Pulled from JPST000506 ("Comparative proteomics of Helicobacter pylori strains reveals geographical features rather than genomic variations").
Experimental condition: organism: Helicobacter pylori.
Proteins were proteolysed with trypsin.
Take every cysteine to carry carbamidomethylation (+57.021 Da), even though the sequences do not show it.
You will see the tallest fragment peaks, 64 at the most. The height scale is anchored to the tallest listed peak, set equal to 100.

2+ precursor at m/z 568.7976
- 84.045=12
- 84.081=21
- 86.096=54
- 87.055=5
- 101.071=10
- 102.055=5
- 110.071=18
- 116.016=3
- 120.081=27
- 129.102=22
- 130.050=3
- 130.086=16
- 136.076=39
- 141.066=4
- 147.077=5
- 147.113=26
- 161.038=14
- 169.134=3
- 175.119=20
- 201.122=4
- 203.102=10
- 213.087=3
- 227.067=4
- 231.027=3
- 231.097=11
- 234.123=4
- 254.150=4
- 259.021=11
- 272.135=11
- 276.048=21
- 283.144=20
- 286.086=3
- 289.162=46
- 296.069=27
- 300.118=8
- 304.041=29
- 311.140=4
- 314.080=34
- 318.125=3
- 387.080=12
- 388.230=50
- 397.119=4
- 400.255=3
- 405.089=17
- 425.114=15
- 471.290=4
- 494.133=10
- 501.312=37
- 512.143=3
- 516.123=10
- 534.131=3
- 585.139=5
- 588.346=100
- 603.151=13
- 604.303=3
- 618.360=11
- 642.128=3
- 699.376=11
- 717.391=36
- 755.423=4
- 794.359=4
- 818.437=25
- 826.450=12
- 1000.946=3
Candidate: YFAHFAGPVK [0.99]
Modifications: none
Calculated mass: 1135.5815 Da
Error: -0.7 ppm
Explained intensity: 24%
Backbone bonds with an ion: 7 of 9
Source protein: ATP synthase subunit a (atpB, P56085)
Location: 133-142
Protein's organism: Helicobacter pylori
Ion assignments:
136.076,imm Y
120.081,imm F
147.113,y1
129.102,y1-H2O
84.081,imm K-NH3
283.144,a2
110.071,imm H
130.086,y1-NH3
826.450,y8
618.360,y6
311.140,b2
794.359,b7
471.290,y5
755.423,y7
400.255,y4
Another precursor seems to contribute: CCTESLVNR, charge 2, m/z 569.75; its peaks: y1 175.119, y2 289.162, y3 388.230, y4 501.312, y5 588.346, y6 717.391, y7 818.437